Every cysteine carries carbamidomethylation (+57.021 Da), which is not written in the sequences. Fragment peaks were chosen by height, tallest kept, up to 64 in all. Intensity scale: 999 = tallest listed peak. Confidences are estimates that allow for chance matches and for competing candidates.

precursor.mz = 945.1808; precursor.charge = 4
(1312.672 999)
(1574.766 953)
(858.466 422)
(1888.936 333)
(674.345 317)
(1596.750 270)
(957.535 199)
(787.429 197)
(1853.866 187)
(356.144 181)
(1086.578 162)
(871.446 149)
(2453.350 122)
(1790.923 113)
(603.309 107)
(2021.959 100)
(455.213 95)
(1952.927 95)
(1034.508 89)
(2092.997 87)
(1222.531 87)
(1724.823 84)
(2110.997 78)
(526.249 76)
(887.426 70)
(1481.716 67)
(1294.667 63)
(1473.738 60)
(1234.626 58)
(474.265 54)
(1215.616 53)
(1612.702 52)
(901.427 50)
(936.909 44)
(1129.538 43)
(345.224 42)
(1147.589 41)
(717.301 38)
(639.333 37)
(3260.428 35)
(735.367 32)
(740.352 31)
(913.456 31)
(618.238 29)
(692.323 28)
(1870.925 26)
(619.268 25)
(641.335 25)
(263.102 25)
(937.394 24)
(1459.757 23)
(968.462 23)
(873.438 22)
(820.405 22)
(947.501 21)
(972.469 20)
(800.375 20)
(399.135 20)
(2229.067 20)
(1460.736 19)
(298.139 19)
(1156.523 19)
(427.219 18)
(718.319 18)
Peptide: NLHTHHFPSPLSNNQEVSAFGEDGEGDDLDLWTV, 0.90
Modified residues: none; Calculated monoisotopic mass: 3776.6979 Da; Backbone bonds with an ion: 11 of 33; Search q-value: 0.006; Measured neutral mass: 3776.694 Da; Cleavage: one end was not made by the enzyme; Residues the ladder does not order: N1-H5, P8-L11, S12-N14, S18-A19, G21-D30, L31-V34
Labelled peaks:
(1312.672 999) n/a
(1574.766 953) n/a
(858.466 422) n/a
(1888.936 333) n/a
(674.345 317) n/a
(1596.750 270) b14
(957.535 199) n/a
(787.429 197) n/a
(1853.866 187) b16
(356.144 181) n/a
(1086.578 162) n/a
(871.446 149) n/a
(2453.350 122) n/a
(1790.923 113) n/a
(603.309 107) b5
(2021.959 100) b18-H2O
(455.213 95) n/a
(1952.927 95) b17
(1034.508 89) n/a
(2092.997 87) b19-H2O
(1222.531 87) n/a
(1724.823 84) b15
(2110.997 78) b19
(526.249 76) n/a
(887.426 70) b7
(1481.716 67) n/a
(1294.667 63) n/a
(1473.738 60) n/a
(1234.626 58) n/a
(474.265 54) n/a
(1215.616 53) n/a
(1612.702 52) n/a
(901.427 50) n/a
(936.909 44) n/a
(1129.538 43) b20^2
(345.224 42) n/a
(1147.589 41) n/a
(717.301 38) n/a
(639.333 37) n/a
(3260.428 35) b30
(735.367 32) n/a
(740.352 31) b6
(913.456 31) n/a
(618.238 29) n/a
(692.323 28) n/a
(1870.925 26) n/a
(619.268 25) n/a
(641.335 25) b11^2
(263.102 25) n/a
(937.394 24) n/a
(1459.757 23) n/a
(968.462 23) b17-NH3^2
(873.438 22) n/a
(820.405 22) n/a
(947.501 21) n/a
(972.469 20) n/a
(800.375 20) n/a
(399.135 20) n/a
(2229.067 20) n/a
(1460.736 19) n/a
(298.139 19) n/a
(1156.523 19) n/a
(427.219 18) n/a
(718.319 18) n/a

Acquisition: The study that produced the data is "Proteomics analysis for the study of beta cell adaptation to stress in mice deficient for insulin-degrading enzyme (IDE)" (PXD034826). The sample comes from Mus musculus. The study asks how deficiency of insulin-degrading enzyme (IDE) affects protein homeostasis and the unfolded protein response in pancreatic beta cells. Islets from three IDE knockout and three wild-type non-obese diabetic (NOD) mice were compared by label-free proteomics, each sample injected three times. Experimental condition: strain: NOD; material: pancreatic islets. The protein sample was treated with trypsin for digestion. The mass spectrometer used for acquisition was timsTOF. Fragment m/z values are singly charged equivalents where a charge could be assigned, and as recorded otherwise.